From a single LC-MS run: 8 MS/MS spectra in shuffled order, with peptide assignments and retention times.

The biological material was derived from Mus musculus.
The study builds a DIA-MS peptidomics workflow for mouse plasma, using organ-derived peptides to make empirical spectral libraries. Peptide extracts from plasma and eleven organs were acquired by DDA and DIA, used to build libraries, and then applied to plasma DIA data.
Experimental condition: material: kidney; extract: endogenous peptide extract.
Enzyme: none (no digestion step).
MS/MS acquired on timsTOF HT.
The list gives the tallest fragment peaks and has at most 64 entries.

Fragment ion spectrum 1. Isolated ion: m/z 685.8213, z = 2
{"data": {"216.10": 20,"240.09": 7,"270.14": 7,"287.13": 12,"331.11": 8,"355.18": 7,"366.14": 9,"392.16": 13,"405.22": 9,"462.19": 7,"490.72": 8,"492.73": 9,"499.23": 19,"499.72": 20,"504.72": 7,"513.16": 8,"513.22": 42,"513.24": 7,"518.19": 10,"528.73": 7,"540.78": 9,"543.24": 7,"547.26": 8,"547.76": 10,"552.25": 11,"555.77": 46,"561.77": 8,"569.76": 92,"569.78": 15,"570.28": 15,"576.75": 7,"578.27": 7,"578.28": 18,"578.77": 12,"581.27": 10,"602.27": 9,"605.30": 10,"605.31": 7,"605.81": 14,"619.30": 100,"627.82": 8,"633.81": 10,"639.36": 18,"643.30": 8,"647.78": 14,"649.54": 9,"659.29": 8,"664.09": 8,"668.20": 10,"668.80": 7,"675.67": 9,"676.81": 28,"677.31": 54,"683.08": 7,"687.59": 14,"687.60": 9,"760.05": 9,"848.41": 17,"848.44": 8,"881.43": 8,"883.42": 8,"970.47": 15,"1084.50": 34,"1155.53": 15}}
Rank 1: SQANSEDRHLVD (99%)
Assigned peaks: 216.10 -> b2, 287.13 -> b3, 504.72 -> b9-NH3^2, 513.22 -> b9^2, 569.76 -> b10^2, 578.28 -> y10^2, 619.30 -> b11^2, 639.36 -> y5, 676.81 -> precursor-H2O^2, 677.31 -> precursor-NH3^2, 883.42 -> y7, 970.47 -> y8, 1084.50 -> y9, 1155.53 -> y10
Retention time: 6.7 min

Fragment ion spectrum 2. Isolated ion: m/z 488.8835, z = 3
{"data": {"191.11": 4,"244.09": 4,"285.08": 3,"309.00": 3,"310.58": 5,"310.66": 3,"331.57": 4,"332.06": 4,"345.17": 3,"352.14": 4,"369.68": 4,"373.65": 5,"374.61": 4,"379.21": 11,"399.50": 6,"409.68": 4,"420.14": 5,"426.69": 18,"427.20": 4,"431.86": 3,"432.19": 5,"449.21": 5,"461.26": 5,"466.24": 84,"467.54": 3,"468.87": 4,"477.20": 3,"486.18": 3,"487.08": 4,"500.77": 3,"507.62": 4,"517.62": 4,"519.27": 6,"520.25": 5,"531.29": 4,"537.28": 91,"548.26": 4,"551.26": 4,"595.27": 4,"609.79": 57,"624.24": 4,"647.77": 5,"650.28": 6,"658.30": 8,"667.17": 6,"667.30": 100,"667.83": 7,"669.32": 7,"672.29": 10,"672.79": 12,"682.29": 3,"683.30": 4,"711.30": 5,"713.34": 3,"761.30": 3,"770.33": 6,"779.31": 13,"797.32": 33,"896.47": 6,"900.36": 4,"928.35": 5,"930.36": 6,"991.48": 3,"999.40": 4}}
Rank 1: MDGRYSSMASGFR (99%)
Assigned peaks: 379.21 -> y3, 449.21 -> y4-NH3, 466.24 -> y4, 519.27 -> y5-H2O, 520.25 -> y5-NH3, 537.28 -> y5, 609.79 -> y11^2, 658.30 -> y12-H2O^2, 667.30 -> y12^2, 779.31 -> b7-H2O, 797.32 -> b7, 900.36 -> a8, 928.35 -> b8, 999.40 -> b9
Retention time: 16.4 min

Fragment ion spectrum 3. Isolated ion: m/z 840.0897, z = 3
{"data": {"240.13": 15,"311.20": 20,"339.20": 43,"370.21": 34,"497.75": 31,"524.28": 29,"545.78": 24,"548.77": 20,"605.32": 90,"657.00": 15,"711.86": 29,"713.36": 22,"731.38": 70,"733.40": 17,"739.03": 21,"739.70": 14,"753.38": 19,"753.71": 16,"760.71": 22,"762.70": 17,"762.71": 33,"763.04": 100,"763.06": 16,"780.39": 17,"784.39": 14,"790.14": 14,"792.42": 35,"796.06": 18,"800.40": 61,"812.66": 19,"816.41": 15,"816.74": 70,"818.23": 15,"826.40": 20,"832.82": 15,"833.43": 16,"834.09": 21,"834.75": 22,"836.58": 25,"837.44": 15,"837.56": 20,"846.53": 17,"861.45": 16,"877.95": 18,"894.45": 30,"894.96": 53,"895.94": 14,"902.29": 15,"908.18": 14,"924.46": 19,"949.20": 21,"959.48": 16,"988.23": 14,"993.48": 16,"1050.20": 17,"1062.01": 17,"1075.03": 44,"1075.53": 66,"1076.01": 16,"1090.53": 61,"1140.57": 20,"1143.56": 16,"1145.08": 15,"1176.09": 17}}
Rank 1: APAVGQFWHVTDLHLDPTYHIT (99%)
Assigned peaks: 240.13 -> b3, 339.20 -> b4, 370.21 -> y3, 497.75 -> b9^2, 524.28 -> b6, 548.77 -> y9^2, 605.32 -> y10^2, 711.86 -> b13^2, 713.36 -> y12^2, 731.38 -> y6, 780.39 -> b14^2, 816.41 -> y21^3, 834.09 -> precursor-H2O^3, 894.45 -> b16^2, 894.96 -> b16^2 M+1, 924.46 -> y15^2, 959.48 -> y8, 1075.03 -> b19^2, 1075.53 -> b19^2 M+1, 1090.53 -> y18^2, 1143.56 -> b20^2
Retention time: 40.9 min

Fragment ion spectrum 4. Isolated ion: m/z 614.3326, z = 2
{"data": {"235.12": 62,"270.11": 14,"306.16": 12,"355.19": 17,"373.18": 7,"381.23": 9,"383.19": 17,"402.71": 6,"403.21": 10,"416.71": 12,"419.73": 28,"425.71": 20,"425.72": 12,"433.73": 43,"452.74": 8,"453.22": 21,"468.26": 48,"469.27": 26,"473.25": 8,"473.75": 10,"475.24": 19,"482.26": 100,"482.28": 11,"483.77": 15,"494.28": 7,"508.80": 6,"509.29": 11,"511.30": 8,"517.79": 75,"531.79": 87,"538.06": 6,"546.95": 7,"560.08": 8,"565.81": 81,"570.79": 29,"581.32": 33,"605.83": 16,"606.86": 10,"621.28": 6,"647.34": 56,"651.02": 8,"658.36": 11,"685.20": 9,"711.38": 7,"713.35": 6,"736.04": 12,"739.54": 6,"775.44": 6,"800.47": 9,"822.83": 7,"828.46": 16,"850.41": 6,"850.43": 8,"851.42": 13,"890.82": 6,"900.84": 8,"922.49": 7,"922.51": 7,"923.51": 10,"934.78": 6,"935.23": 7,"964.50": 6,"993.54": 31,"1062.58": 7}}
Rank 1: PHAFKPGDLVF (99%)
Assigned peaks: 235.12 -> b2, 306.16 -> b3, 383.19 -> internal PGDL, 416.71 -> b8-H2O^2, 425.71 -> b8^2, 453.22 -> b4, 473.25 -> b9-H2O^2, 473.75 -> b9-NH3^2, 482.26 -> b9^2, 531.79 -> b10^2, 565.81 -> y10^2, 581.32 -> b5, 647.34 -> y6, 775.44 -> y7, 850.41 -> b8, 922.51 -> y8, 993.54 -> y9, 1062.58 -> b10
Retention time: 29.8 min

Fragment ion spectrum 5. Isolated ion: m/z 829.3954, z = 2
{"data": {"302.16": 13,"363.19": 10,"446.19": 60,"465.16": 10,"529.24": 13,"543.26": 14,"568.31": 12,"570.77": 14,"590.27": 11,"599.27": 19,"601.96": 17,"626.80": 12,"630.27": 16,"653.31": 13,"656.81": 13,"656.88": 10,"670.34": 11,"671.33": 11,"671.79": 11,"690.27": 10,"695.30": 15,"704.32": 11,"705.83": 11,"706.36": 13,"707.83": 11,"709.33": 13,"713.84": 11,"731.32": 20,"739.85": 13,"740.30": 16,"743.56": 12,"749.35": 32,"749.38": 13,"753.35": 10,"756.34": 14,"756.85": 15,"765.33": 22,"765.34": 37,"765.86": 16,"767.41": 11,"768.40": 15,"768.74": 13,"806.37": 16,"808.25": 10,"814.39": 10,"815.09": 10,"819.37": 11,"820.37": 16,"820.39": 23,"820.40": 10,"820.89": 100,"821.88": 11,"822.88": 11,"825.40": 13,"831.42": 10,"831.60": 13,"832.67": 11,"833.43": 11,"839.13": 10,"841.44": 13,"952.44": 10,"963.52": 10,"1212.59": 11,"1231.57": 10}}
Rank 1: KDSDFLEKNMSTDK (99%)
Assigned peaks: 363.19 -> y3, 446.19 -> b4, 465.16 -> internal DSDF, 695.30 -> y6, 707.83 -> y12^2, 756.34 -> b13^2, 765.34 -> y13^2, 806.37 -> y7-NH3, 820.39 -> precursor-H2O^2, 820.89 -> precursor-NH3^2, 952.44 -> y8, 1212.59 -> y10
Retention time: 12.5 min

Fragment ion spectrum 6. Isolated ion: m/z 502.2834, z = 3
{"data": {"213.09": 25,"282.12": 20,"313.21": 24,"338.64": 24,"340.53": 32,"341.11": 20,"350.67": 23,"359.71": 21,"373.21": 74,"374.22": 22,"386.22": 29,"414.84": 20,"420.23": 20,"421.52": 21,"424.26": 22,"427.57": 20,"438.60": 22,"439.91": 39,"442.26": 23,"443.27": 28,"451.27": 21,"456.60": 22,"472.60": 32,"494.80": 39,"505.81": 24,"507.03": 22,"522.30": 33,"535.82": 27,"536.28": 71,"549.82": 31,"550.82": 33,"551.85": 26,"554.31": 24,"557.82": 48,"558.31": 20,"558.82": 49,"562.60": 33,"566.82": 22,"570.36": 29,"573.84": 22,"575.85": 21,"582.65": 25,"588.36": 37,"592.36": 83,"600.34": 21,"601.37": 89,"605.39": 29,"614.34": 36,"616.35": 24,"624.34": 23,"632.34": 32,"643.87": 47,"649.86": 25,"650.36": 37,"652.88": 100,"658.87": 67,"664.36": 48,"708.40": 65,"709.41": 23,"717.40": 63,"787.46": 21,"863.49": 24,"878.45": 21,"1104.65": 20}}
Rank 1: AEEAKLKAKYPSLG (99%)
Assigned peaks: 373.21 -> y4, 442.26 -> internal EAKL, 557.82 -> b10-H2O^2, 558.31 -> b10-NH3^2, 566.82 -> b10^2, 588.36 -> y11^2, 624.34 -> b6-H2O, 643.87 -> y12-H2O^2, 649.86 -> b12-H2O^2, 650.36 -> b12-H2O^2 M+1, 652.88 -> y12^2, 658.87 -> b12^2, 664.36 -> y6, 708.40 -> y13-H2O^2, 717.40 -> y13^2, 863.49 -> y8
Retention time: 14.1 min

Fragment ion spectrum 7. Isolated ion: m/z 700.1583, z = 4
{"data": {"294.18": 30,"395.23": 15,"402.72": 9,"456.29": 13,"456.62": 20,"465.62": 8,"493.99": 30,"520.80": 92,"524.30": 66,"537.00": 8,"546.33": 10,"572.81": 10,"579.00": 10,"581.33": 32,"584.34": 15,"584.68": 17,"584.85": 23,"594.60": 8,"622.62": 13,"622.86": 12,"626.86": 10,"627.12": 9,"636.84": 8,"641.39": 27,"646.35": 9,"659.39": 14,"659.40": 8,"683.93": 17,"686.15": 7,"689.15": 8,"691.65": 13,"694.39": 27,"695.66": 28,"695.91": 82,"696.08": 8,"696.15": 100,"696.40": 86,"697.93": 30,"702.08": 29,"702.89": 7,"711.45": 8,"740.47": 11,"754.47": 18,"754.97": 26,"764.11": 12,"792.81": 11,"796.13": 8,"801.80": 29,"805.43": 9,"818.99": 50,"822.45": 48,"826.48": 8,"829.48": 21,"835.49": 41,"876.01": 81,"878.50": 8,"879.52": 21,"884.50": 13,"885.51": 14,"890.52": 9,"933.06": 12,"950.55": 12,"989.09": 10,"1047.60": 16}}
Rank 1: RGLTERVLDKILIENPKQWLTFK (99%)
Assigned peaks: 294.18 -> y2, 395.23 -> y3, 402.72 -> y6-H2O^2, 465.62 -> b12^3, 520.80 -> b9^2, 524.30 -> y8^2, 546.33 -> b14^3, 572.81 -> y9-NH3^2, 581.33 -> y9^2, 584.34 -> b15^3, 584.68 -> b15^3 M+1, 584.85 -> b10^2, 636.84 -> y10-H2O^2, 641.39 -> b11^2, 659.39 -> b17^3, 694.39 -> y5, 695.66 -> precursor-H2O^4, 695.91 -> precursor-NH3^4, 696.15 -> precursor-NH3^4 M+1, 696.40 -> precursor-NH3^4 M+2, 697.93 -> b12^2, 702.08 -> b18^3, 754.47 -> b13^2, 754.97 -> b13^2 M+1, 764.11 -> b19^3, 801.80 -> b20^3, 805.43 -> y6-NH3, 818.99 -> b14^2, 822.45 -> y6, 835.49 -> b21^3, 876.01 -> b15^2, 879.52 -> y14^2, 884.50 -> b22^3, 950.55 -> y7, 1047.60 -> y8
Retention time: 41.2 min

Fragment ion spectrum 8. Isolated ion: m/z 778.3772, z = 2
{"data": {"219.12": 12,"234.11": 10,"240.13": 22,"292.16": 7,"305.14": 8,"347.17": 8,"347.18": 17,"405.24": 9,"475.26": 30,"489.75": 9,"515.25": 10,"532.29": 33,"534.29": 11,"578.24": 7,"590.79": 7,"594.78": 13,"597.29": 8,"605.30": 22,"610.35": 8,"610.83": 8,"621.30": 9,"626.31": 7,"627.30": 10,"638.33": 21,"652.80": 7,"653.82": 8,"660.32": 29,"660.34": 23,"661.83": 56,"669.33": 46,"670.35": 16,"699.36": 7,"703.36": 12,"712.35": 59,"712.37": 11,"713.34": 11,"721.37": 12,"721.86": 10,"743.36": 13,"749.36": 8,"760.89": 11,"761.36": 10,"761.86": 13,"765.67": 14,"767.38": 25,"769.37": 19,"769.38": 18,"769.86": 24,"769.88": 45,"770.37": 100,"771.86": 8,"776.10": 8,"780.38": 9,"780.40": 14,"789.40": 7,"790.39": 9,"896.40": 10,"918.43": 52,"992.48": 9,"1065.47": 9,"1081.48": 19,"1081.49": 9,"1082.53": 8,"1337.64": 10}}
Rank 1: AFQKYEEQRAATN (99%)
Assigned peaks: 234.11 -> y2, 292.16 -> internal KY, 305.14 -> y3, 347.17 -> b3, 475.26 -> b4, 515.25 -> y5-NH3, 532.29 -> y5, 590.79 -> b9^2, 605.30 -> y10^2, 621.30 -> b5-NH3, 626.31 -> b10^2, 638.33 -> b5, 660.32 -> y11-H2O^2, 660.34 -> y6, 661.83 -> b11^2, 669.33 -> y11^2, 703.36 -> b12-H2O^2, 712.35 -> b12^2, 749.36 -> b6-H2O, 767.38 -> b6, 769.37 -> precursor-H2O^2, 769.86 -> precursor-NH3^2, 789.40 -> y7, 896.40 -> b7, 918.43 -> y8, 1081.49 -> y9, 1337.64 -> y11
Retention time: 6.8 min